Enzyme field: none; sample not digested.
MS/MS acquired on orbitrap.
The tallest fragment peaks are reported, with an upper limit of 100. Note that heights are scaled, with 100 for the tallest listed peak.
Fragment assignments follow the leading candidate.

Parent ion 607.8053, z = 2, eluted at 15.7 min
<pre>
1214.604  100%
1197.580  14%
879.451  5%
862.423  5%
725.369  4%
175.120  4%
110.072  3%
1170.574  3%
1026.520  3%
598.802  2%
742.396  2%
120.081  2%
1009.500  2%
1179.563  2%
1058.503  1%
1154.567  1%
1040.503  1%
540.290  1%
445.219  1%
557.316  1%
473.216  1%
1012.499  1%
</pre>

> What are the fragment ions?
immonium H (110.072), immonium F (120.081), y1 (175.120), a4 (445.219), b4 (473.216), y4-NH3 (540.290), y4 (557.316), precursor-H2O^2 (598.802), y6-NH3 (725.369), y6 (742.396), y7-NH3 (862.423), y7 (879.451), y8-NH3 (1009.500), a9 (1012.499), y8 (1026.520), b9 (1040.503), precursor (1214.604)

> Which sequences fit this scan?
STFHGQPRER, confident

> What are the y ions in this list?
y1, y4, y6, y7 and y8.

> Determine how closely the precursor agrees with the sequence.
The m/z should be 607.8049 in theory, so the error is +0.7 ppm.

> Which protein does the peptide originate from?
MAP/microtubule affinity-regulating kinase 3 (MARK3, P27448), residues 563 to 572.

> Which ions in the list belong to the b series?
b4 and b9.